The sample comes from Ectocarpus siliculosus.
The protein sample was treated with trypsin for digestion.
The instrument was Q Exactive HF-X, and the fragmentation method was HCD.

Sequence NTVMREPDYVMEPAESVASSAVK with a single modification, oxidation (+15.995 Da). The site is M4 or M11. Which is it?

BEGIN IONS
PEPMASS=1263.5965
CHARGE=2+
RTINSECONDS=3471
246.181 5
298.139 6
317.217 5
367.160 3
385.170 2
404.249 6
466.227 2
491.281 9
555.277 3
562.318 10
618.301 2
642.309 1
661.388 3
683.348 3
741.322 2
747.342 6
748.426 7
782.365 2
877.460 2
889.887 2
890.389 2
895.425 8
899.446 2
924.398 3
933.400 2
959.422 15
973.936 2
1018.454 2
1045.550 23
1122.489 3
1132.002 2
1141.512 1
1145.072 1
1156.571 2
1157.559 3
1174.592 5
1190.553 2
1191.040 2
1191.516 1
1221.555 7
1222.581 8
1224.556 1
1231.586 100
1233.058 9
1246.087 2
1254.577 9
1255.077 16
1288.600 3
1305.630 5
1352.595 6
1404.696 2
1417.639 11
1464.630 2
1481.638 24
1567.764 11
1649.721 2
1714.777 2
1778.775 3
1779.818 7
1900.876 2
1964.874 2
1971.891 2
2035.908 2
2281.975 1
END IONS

M4 is the site: NTVM(ox)REPDYVMEPAESVASSAVK. M4, not M11, is consistent with b8 at 959.422, b10 at 1221.555 and y15 at 1567.764.

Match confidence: 99%
Identified fragments:
ion	m/z
y2	246.18
y3	317.22
y4	404.25
y5	491.28
y6	562.32
y7	661.39
y9	877.46
y11	1045.55
y12	1174.59
y13	1305.63
y14	1404.70
y15	1567.76
b5	618.30
b6	747.34
b8	959.42
b9	1122.49
b10	1221.56
b11	1352.60
b12	1481.64
b12^2	741.32
b14	1649.72
b15	1778.78
b15^2	889.89
b16^2	933.40
b17	1964.87
b18	2035.91
b18^2	1018.45
y12-17	1157.56
y13-17	1288.60
b3-17	298.14
b6-64	683.35
b8-64	895.43
b12-64	1417.64
b15-64	1714.78
b16-18^2	924.40
b17-64	1900.88
b17-18^2	973.94
b21-18^2	1132.00
parent-64^2	1231.59
parent-18^2	1254.58
parent-17^2	1255.08
int. PAES	385.17
int. PAESVA	555.28
b15^2 M+1	890.39